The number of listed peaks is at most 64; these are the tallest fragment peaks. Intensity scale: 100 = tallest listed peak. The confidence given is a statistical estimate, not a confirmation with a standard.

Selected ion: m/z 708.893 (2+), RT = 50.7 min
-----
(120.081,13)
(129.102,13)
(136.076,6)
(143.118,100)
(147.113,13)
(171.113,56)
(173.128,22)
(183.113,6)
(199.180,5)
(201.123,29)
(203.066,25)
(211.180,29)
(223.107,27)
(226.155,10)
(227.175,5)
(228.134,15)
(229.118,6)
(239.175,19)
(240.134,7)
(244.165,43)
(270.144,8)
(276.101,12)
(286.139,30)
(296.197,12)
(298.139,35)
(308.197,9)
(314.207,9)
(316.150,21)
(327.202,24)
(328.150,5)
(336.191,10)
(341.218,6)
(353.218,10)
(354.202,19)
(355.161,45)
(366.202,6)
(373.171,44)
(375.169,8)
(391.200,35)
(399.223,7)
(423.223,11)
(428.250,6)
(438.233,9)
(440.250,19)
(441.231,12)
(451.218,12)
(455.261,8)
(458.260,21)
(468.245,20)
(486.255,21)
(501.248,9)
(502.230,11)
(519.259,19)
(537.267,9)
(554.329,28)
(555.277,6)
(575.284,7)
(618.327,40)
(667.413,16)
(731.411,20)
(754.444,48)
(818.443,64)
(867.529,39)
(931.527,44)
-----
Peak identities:
y1: 147.113
y2: 244.165
y3: 391.200
y4: 519.259
y5: 618.327
y6: 731.411
y7: 818.443
y8: 931.527
b2: 171.113
b3: 286.139
b4: 373.171
b5: 486.255
y1-H2O: 129.102
y2-H2O: 226.155
y3-CH4SO: 327.202
y4-CH4SO: 455.261
y4-H2O: 501.248
y4-NH3: 502.230
y5-CH4SO: 554.329
y6-CH4SO: 667.413
y7-CH4SO: 754.444
y8-CH4SO: 867.529
b4-H2O: 355.161
b5-H2O: 468.245
a2: 143.118
a5: 458.260
internal SL-CO: 173.128
internal SL-H2O: 183.113
internal LL-CO: 199.180
internal SL: 201.123
internal DS: 203.066
internal LL: 227.175
internal VQ: 228.134
internal ID: 229.118
internal QM[Oxidation]: 276.101
internal SLL-H2O: 296.197
internal IDS-H2O: 298.139
internal SLL: 314.207
internal IDS: 316.150
internal IVQ: 341.218
internal VQM[Oxidation]: 375.169
internal SIVQ: 428.250
Best hit: GIDSLLSIVQM[Oxidation]PK
Match confidence: 99%
Modified residues: oxidation on M11; Elemental formula: C62H109N15O20S; Calculated monoisotopic mass: 1415.7694 Da; Share of listed intensity explained: 80%; From protein: N5-carboxyaminoimidazole ribonucleotide mutase (purE, B6EP27); Protein positions: 110-122; Protein's organism: Aliivibrio salmonicida

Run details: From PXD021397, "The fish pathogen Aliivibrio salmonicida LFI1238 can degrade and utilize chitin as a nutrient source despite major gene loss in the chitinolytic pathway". organism=Aliivibrio salmonicida LFI1238. Protein cleavage by trypsin. Acquired on Q Exactive with HCD.